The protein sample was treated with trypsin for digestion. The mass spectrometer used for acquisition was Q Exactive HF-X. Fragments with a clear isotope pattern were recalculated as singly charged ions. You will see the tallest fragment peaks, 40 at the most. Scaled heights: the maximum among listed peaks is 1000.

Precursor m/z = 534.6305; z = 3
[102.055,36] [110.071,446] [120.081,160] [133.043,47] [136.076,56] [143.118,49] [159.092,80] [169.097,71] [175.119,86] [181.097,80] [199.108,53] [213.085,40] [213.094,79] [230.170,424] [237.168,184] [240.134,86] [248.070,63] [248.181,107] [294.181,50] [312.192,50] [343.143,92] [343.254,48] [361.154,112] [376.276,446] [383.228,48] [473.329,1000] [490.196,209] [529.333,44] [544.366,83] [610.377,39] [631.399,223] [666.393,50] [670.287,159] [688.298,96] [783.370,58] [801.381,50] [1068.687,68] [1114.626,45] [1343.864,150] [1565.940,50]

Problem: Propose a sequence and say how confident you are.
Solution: C(cam)SLEPTLAVSAPK(tmt) - 0.99

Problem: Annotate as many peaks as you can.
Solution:
102.055,E immonium
133.043,a1
169.097,internal AP
181.097,internal PT-H2O
199.108,internal PT
230.170,tag ion
237.168,y2²⁺
248.070,b2
294.181,internal PTL-H2O
312.192,internal PTL
343.143,b3-H2O
361.154,b3
376.276,y1
383.228,internal PTLA
473.329,y2
490.196,b4
544.366,y3
631.399,y4
670.287,b6-H2O
688.298,b6
783.370,b7-H2O
801.381,b7

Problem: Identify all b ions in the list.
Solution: b2, b3, b4, b6 and b7.

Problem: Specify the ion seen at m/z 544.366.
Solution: m/z 544.366, ion y3, the last 3 residues (APK), charge 1+.

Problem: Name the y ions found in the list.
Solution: y1, y2, y3 and y4.